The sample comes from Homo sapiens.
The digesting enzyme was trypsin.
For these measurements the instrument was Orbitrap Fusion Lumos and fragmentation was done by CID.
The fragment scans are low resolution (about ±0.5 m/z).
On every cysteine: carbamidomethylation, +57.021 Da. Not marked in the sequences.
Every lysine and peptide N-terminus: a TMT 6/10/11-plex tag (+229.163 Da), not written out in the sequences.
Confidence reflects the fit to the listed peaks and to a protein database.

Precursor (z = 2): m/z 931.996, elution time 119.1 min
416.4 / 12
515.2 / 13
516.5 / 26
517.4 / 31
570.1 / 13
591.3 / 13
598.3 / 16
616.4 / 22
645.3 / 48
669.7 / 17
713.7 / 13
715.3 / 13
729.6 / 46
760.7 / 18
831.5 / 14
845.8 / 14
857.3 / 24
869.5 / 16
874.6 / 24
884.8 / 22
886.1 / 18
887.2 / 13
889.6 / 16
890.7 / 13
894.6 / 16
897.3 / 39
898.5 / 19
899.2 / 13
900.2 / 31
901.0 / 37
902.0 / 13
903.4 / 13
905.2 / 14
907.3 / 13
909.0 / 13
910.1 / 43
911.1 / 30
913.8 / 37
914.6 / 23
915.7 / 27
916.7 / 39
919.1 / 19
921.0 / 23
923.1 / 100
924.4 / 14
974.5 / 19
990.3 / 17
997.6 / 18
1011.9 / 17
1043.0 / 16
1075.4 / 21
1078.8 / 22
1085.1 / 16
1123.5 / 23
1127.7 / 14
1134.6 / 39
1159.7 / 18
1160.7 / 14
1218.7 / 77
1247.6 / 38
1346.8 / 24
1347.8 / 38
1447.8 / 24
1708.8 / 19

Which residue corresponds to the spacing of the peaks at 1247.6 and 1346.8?
A residue mass of 99.1, that of valine (V), matches the observed gap of 99.2.

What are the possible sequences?
SVTVLCTLDENLNR
How sure: 0.99
Also possible: none

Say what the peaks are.
516.5 y4, 645.3 y5, 974.5 y8, 1134.6 y9, 1247.6 y10, 1346.8 y11, 1447.8 y12, 416.4 b2, 517.4 b3, 616.4 b4, 729.6 b5, 889.6 b6, 1218.7 b9, 1347.8 b10, 923.1 precursor-H2O++

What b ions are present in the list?
b2, b3, b4, b5, b6, b9 and b10.

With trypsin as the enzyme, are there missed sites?
Zero.